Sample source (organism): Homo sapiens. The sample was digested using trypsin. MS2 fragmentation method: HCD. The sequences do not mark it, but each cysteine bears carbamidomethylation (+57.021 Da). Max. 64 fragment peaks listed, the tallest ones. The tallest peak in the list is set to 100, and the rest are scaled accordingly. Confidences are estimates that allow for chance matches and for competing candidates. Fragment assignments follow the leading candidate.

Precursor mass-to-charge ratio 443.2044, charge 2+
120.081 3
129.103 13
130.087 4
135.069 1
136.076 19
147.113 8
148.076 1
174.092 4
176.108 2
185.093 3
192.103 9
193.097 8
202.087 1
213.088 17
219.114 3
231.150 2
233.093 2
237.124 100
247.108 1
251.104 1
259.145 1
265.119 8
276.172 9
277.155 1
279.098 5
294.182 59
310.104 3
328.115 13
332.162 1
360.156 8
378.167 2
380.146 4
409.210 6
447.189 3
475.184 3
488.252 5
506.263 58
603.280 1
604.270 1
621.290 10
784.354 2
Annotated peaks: 147.113 is y1 +K, 294.182 is y2 +F, 409.210 is y3 +D, 506.263 is y4 +P, 621.290 is y5 +D, 784.354 is y6 +Y, 265.119 is b2 +TY, 380.146 is b3 +D, 129.103 is y1-H2O, 130.087 is y1-NH3, 276.172 is y2-H2O, 277.155 is y2-NH3, 488.252 is y4-H2O, 603.280 is y5-H2O, 247.108 is b2-H2O, 237.124 is a2, 185.093 is int(DP-CO), 213.088 is int(DP), 251.104 is int(YD-CO), 279.098 is int(YD), 328.115 is int(DPD), 360.156 is int(PDF), 475.184 is int(DPDF), 120.081 is imm. F, 136.076 is imm. Y
Possible sequences:
* TYDPDFK - 0.99
Mods: none; Chemical formula: C41H56N8O14; Mass error: +3.0 ppm; Backbone bonds with an ion: 6 of 6; Protein: Choline transporter-like protein 5 (SLC44A5, Q8NCS7); Protein positions: 22-28; Organism: Homo sapiens; Observed mass: 884.394 Da